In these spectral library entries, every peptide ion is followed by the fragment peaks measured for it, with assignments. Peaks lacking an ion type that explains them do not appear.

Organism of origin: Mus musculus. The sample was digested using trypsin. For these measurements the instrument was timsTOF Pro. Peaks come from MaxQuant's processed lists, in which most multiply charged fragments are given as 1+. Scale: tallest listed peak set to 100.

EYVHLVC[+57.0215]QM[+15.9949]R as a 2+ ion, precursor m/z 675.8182
(265.118 6) a2
(448.232 2) y7-CH4SO++
(480.229 2) y7++
(529.236 3) b4
(546.248 2) y4-CH4SO
(610.246 4) y4
(611.298 2) y9++
(624.321 2) b5-H2O
(645.317 8) y5-CH4SO
(709.313 8) y5
(741.393 4) b6
(758.402 5) y6-CH4SO
(822.394 12) y6
(959.453 3) y7
(1058.523 7) y8
(1350.626 100) p
Confidence in the match: confident, 99%

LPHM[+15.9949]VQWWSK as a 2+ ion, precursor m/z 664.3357
(420.223 5) y3
(550.757 4) y8-NH3++
(632.331 9) p-CH4SO++
(734.358 6) y5
(916.465 3) y7-CH4SO
(980.457 8) y7
(1053.524 20) y8-CH4SO
(1117.522 83) y8
(1150.576 20) y9-CH4SO
(1196.562 3) y9-H2O
(1214.571 30) y9
(1327.658 100) p
Confidence in the match: probable, 95%

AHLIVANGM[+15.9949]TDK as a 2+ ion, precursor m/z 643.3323
(209.101 3) b2
(322.185 12) b3
(510.231 2) y4
(549.232 2) y5-H2O
(900.479 2) y9-CH4SO
(923.479 4) b9
(964.476 21) y9
(1013.554 7) y10-CH4SO
(1024.523 1) b10
(1077.556 20) y10
(1214.613 20) y11
(1285.653 100) p
Confidence in the match: confident, 99%

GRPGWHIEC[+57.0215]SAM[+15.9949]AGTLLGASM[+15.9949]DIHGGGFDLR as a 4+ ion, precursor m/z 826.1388
(288.201 28) y2
(626.285 48) b11++
(690.801 17) b12-H2O++
(691.339 60) b6
(721.362 59) y7
(781.372 31) y15++
(858.419 54) y8
(933.468 29) b8
(1093.491 30) b9
(1162.519 26) b10-H2O
(1180.533 21) b10
(1233.559 42) y11
(1391.639 36) y13
(1398.605 80) b12
(1405.647 23) b13-CH4SO
(1448.658 100) y14
(1469.641 49) b13
(1609.693 56) b15-H2O
(1627.710 22) b15
(1674.817 37) y16
Confidence in the match: confident, 99%